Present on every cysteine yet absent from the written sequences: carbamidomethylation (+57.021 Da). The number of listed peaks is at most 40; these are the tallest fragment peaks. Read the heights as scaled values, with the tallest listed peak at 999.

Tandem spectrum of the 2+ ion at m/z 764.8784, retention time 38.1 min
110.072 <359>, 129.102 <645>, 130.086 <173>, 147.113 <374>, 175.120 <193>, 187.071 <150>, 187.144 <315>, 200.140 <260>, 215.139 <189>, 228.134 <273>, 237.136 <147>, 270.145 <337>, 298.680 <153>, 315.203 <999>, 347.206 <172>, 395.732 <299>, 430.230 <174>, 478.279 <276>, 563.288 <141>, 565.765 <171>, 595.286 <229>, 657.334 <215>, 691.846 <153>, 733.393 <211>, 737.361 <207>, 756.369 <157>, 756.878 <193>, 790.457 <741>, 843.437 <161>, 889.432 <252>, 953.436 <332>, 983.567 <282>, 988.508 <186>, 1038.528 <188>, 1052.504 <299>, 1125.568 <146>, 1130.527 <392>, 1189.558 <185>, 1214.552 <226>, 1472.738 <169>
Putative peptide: DAENQKNWLDPAK
Conf.: probable
Error: +6.8 ppm | Intensity explained: 29% | Bonds covered: 5 of 12 | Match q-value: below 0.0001 | Precursor neutral mass: 1527.742 Da | Stretches of unproven order: D1-A2, E3-K6, N7-L9, P11-A12
What each peak is:
110.072 <359> none, 129.102 <645> y1-18, 130.086 <173> y1-17, 147.113 <374> y1, 175.120 <193> none, 187.071 <150> b2, 187.144 <315> none, 200.140 <260> y2-18, 215.139 <189> none, 228.134 <273> none, 237.136 <147> none, 270.145 <337> none, 298.680 <153> none, 315.203 <999> y3, 347.206 <172> none, 395.732 <299> none, 430.230 <174> y4, 478.279 <276> none, 563.288 <141> none, 565.765 <171> none, 595.286 <229> none, 657.334 <215> none, 691.846 <153> none, 733.393 <211> none, 737.361 <207> none, 756.369 <157> none, 756.878 <193> none, 790.457 <741> none, 843.437 <161> y7, 889.432 <252> none, 953.436 <332> none, 983.567 <282> none, 988.508 <186> none, 1038.528 <188> none, 1052.504 <299> none, 1125.568 <146> none, 1130.527 <392> none, 1189.558 <185> none, 1214.552 <226> b10, 1472.738 <169> none

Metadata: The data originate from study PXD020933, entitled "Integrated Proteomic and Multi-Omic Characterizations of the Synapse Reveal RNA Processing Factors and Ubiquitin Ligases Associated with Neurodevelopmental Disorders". Organisms in this study: Homo sapiens and Mus musculus. Sample conditions: strain: hiPSC-derived induced neurons; material: induced neurons; time: 3 weeks; extract: postsynaptic density fraction. Proteins were cut into peptides with trypsin. The instrument was Q Exactive, and the fragmentation method was HCD.